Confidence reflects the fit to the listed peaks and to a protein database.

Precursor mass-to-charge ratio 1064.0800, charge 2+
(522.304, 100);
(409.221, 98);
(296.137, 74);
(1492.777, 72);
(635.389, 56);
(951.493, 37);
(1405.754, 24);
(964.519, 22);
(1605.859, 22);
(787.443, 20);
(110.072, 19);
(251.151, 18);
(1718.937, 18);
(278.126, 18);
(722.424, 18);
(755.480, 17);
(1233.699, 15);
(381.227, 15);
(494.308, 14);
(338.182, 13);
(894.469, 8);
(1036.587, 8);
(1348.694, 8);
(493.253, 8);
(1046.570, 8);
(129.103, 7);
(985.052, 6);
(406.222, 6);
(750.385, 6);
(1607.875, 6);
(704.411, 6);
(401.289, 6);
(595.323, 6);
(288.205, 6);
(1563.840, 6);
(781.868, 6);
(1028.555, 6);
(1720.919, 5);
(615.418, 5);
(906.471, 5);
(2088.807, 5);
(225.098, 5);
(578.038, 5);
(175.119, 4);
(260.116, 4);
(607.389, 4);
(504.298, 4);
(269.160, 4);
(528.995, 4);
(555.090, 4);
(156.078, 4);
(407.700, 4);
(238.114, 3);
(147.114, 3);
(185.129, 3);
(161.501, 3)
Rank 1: ASHILISGDGLVTLSGLSHLH
Probability correct: 0.90
Other candidates: none in contention
Elemental formula: C94H155N27O29
Calculated monoisotopic mass: 2126.1484 Da
Share of listed intensity explained: 82%
Bond coverage: 15 of 20
From protein: STE20-related kinase adapter protein beta (STRADB, Q9C0K7)
Protein positions: 187-207
Organism: Homo sapiens
Observed mass: 2126.145 Da
Order not fixed by the main ion series: G8-D9, L11-V12, T13-L14, S15-L17
Annotated peaks:
ion	m/z
H immonium	110.07
y1	156.08
int(SH)	225.10
y2-H2O	251.15
y2	269.16
b3-H2O	278.13
b3	296.14
int(SHI)	338.18
a4	381.23
y3	406.22
b4	409.22
y4	493.25
a5	494.31
b5-H2O	504.30
b5	522.30
b6	635.39
b7-H2O	704.41
b7	722.42
y7	750.39
b9	894.47
b10	951.49
y9	964.52
y19^2	985.05
y20^2	1028.56
b11-H2O	1046.57
y12	1233.70
y14	1405.75
y15	1492.78
y16	1605.86
y17	1718.94

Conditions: Sample: Homo sapiens. The fragmentation method was HCD.